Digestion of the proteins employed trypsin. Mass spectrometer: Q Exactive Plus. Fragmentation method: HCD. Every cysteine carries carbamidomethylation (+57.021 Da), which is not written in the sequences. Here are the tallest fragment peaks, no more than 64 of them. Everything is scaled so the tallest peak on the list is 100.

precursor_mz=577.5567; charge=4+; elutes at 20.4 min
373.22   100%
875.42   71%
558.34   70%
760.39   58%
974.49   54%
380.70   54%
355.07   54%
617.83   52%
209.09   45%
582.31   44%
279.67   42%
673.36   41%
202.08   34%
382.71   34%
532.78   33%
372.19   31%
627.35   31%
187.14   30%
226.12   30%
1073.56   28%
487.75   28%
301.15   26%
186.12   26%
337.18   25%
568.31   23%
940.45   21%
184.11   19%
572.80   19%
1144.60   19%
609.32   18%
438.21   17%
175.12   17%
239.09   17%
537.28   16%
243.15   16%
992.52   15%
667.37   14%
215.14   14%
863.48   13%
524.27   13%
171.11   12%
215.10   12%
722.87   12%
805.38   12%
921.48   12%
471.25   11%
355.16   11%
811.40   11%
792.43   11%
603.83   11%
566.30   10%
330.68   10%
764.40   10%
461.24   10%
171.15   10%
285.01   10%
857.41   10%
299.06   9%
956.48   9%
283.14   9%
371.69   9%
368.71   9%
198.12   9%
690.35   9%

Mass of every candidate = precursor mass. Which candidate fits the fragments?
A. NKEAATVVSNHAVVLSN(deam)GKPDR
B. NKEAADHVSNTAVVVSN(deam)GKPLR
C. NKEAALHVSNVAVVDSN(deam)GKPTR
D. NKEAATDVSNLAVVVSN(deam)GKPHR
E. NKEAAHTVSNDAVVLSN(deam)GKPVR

Selected: C, NKEAALHVSNVAVVDSN(deam)GKPTR.

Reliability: firm
Annotation:
175.12 y(1)
373.22 y(3)
558.34 y(5)
279.67 y(5)++
673.36 y(6)
337.18 y(6)++
760.39 y(7)
380.70 y(7)++
875.42 y(8)
438.21 y(8)++
974.49 y(9)
487.75 y(9)++
1073.56 y(10)
537.28 y(10)++
1144.60 y(11)
572.80 y(11)++
722.87 y(14)++
243.15 b(2)
372.19 b(3)
627.35 b(6)
764.40 b(7)
382.71 b(7)++
863.48 b(8)
532.78 b(10)++
582.31 b(11)++
617.83 b(12)++
667.37 b(13)++
371.69 y(7)-H2O++
857.41 y(8)-H2O
956.48 y(9)-H2O
226.12 b(2)-NH3
355.16 b(3)-NH3
524.27 b(10)-NH3++
609.32 b(12)-NH3++
171.11 int VA
186.12 int GK
202.08 int SN
215.10 int VD
283.14 int VSN-H2O
301.15 int VSN